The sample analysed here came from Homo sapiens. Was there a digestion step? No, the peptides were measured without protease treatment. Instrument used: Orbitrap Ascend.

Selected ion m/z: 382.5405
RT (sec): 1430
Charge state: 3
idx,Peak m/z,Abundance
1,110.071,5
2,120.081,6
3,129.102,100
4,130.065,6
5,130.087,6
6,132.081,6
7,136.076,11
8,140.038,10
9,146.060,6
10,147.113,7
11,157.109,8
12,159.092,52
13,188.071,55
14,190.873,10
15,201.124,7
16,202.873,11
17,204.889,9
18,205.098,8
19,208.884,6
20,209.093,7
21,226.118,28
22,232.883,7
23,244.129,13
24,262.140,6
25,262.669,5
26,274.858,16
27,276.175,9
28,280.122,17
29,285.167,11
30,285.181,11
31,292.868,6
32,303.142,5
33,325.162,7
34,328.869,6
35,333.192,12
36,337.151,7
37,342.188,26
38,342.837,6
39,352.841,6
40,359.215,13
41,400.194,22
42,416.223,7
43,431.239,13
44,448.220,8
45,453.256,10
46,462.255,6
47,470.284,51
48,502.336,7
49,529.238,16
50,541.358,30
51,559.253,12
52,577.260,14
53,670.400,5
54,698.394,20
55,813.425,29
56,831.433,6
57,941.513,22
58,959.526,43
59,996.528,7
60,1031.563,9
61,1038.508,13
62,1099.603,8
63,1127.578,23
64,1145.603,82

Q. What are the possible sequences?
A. RQGKVEDKW, probability 0.99

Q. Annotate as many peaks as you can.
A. 159.092: imm. W | 205.098: y1 | 276.175: b5-H2O++ | 285.167: b2 | 285.181: b5++ | 325.162: b3-NH3 | 333.192: y2 | 342.188: b3 | 448.220: y3 | 453.256: b4-NH3 | 462.255: b8-H2O++ | 470.284: b4 | 559.253: y4-H2O | 577.260: y4 | 670.400: a6 | 698.394: b6 | 813.425: b7 | 941.513: b8 | 1145.603: prec

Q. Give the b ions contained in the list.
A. b2, b3, b4, b5, b6, b7 and b8.